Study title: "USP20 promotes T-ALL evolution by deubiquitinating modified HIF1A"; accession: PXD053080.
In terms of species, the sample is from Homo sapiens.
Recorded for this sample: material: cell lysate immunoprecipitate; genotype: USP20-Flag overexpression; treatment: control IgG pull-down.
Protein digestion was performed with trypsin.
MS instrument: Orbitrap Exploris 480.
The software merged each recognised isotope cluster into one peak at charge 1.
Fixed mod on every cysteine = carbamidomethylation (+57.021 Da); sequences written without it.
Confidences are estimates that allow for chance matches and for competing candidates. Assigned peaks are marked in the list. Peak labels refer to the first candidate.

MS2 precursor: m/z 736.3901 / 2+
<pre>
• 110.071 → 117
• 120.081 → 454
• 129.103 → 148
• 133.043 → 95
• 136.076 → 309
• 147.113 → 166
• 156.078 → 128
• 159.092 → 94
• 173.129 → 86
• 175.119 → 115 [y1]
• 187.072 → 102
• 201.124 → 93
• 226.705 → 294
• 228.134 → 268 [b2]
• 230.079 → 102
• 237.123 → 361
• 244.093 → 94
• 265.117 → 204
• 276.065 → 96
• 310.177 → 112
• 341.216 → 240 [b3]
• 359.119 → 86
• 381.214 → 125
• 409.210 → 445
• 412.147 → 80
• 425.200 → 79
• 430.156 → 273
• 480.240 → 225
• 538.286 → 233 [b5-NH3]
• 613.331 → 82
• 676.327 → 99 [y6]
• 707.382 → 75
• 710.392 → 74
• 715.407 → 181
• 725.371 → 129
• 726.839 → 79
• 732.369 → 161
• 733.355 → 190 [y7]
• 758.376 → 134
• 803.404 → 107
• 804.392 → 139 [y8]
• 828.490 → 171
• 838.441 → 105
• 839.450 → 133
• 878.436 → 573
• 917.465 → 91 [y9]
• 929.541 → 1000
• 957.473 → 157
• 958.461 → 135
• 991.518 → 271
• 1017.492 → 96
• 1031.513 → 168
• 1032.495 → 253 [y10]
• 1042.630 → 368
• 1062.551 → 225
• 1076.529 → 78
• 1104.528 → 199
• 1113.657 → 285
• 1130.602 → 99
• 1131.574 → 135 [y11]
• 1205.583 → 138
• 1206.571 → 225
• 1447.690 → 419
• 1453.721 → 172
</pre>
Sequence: LNLVDLAGSEN(+0.98)IGR 80%
Measured neutral mass: 1470.766 Da